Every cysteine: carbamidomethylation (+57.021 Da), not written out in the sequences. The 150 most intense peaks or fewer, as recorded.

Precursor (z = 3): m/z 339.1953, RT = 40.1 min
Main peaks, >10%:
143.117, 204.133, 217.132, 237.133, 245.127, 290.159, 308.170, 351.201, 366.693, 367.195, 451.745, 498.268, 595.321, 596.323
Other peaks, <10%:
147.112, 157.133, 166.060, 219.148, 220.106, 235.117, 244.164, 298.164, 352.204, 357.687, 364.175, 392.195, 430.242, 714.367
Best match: IAVHPFFGK (confident)
Calculated mass: 1014.5651 Da; Intensity explained: 84%; Bonds covered: 7 of 8; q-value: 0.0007; Neutral mass: 1014.564 Da
Peak identities: y1 at 147.112 | a2 at 157.133 | y2 at 204.133 | internal PF-CO at 217.132 | internal HP at 235.117 | internal VH at 237.133 | internal PF at 245.127 | y5^2 at 298.164 | internal AVH at 308.170 | y3 at 351.201 | y3 isotope at 352.204 | y6^2 at 366.693 | y6^2 isotope at 367.195 | internal PFF at 392.195 | y8^2 at 451.745 | y4 at 498.268 | y5 at 595.321 | y5 isotope at 596.323

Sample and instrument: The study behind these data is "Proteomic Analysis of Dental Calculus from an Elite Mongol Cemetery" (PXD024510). The sample: organism: Homo sapiens; material: dental calculus (archaeological); extract: SP3 protein extraction, trypsin digest. The digesting enzyme was trypsin. MS instrument: Q Exactive.